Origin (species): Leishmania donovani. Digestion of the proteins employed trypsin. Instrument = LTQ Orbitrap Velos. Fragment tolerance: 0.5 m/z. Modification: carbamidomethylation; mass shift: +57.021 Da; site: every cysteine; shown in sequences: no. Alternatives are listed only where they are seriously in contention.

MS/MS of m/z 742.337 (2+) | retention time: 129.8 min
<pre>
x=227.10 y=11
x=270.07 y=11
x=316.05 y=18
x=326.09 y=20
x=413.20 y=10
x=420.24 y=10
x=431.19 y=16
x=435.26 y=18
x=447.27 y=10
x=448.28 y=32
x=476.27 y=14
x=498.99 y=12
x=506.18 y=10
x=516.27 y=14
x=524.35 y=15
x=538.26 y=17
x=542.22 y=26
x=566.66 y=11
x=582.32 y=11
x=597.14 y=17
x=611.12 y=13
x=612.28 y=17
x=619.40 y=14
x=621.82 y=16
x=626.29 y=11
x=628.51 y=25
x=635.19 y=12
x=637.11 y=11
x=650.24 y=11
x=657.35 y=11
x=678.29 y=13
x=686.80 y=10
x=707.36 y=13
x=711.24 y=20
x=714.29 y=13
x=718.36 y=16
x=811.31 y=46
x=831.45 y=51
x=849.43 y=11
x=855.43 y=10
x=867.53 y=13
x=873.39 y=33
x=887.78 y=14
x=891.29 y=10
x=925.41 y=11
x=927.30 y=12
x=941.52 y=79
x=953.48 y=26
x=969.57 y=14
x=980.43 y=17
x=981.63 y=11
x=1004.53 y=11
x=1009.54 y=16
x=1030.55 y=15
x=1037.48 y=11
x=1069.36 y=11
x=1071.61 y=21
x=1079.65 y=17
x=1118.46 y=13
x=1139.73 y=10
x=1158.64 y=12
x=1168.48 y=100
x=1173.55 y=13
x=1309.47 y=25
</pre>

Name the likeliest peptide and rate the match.
[+42.0106]-TATPEMAEYCLR (firm, 99%)

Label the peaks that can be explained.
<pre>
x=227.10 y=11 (none)
x=270.07 y=11 (y2-H2O)
x=316.05 y=18 (b3)
x=326.09 y=20 (none)
x=413.20 y=10 (b4)
x=420.24 y=10 (none)
x=431.19 y=16 (y3-NH3)
x=435.26 y=18 (none)
x=447.27 y=10 (none)
x=448.28 y=32 (y3)
x=476.27 y=14 (none)
x=498.99 y=12 (none)
x=506.18 y=10 (none)
x=516.27 y=14 (none)
x=524.35 y=15 (none)
x=538.26 y=17 (none)
x=542.22 y=26 (b5)
x=566.66 y=11 (none)
x=582.32 y=11 (none)
x=597.14 y=17 (none)
x=611.12 y=13 (y4)
x=612.28 y=17 (none)
x=619.40 y=14 (none)
x=621.82 y=16 (none)
x=626.29 y=11 (none)
x=628.51 y=25 (none)
x=635.19 y=12 (none)
x=637.11 y=11 (none)
x=650.24 y=11 (none)
x=657.35 y=11 (none)
x=678.29 y=13 (none)
x=686.80 y=10 (none)
x=707.36 y=13 (none)
x=711.24 y=20 (none)
x=714.29 y=13 (none)
x=718.36 y=16 (none)
x=811.31 y=46 (y6)
x=831.45 y=51 (none)
x=849.43 y=11 (none)
x=855.43 y=10 (none)
x=867.53 y=13 (none)
x=873.39 y=33 (b8)
x=887.78 y=14 (none)
x=891.29 y=10 (none)
x=925.41 y=11 (y7-NH3)
x=927.30 y=12 (none)
x=941.52 y=79 (none)
x=953.48 y=26 (none)
x=969.57 y=14 (none)
x=980.43 y=17 (none)
x=981.63 y=11 (none)
x=1004.53 y=11 (none)
x=1009.54 y=16 (none)
x=1030.55 y=15 (none)
x=1037.48 y=11 (none)
x=1069.36 y=11 (none)
x=1071.61 y=21 (none)
x=1079.65 y=17 (none)
x=1118.46 y=13 (none)
x=1139.73 y=10 (none)
x=1158.64 y=12 (none)
x=1168.48 y=100 (y9)
x=1173.55 y=13 (none)
x=1309.47 y=25 (b11)
</pre>

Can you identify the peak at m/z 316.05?
For m/z 316.05, the assignment is b3: the first 3 residues (TAT), charge 1+.

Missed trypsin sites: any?
The peptide contains none.

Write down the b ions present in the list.
b3, b4, b5, b8 and b11.

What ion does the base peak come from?
m/z 1168.48 is due to y9, that is, the last 9 residues (PEMAEYCLR), charge 1+.